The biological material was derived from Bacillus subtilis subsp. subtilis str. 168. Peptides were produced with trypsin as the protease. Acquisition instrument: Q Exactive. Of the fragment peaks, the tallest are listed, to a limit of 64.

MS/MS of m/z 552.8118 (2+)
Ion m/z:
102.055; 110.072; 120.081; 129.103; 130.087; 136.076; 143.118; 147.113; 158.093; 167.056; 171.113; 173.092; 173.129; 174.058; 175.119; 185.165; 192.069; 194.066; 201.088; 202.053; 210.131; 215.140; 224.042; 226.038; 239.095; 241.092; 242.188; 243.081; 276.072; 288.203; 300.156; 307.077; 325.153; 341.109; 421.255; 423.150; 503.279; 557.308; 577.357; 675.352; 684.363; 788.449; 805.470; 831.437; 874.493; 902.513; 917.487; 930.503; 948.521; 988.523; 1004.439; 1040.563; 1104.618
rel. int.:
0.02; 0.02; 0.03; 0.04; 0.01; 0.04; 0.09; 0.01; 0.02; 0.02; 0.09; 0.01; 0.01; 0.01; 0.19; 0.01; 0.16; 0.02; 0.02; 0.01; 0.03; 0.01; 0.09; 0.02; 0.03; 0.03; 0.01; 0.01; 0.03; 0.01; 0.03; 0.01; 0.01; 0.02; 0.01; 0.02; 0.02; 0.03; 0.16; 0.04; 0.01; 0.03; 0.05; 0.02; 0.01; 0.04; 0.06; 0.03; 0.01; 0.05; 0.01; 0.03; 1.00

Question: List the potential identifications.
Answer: VAELDRFVR [secure]

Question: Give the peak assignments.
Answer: 1104.618 precursor, 175.119 y1, 577.357 y4, 143.118 a2, 171.113 b2, 917.487 y7-17, 805.470 y6, 988.523 y8-17, 675.352 y5-17, 902.513 a8, 120.081 immonium F, 788.449 y6-17, 930.503 b8, 300.156 b3, 102.055 immonium E, 503.279 y8^2+, 831.437 b7, 158.093 y1-17, 421.255 y3, 684.363 b6

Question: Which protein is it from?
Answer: Probable 2-ketogluconate reductase (yvcT, O32264), residues 121 to 129.

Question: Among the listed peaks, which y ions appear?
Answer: y1, y3, y4, y6 and y8.

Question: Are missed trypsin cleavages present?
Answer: Missed cleavage count: 1; located after R6.

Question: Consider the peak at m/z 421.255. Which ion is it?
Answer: The ion y3 gives the peak at m/z 421.255; it corresponds to the last 3 residues (FVR), charge 1+.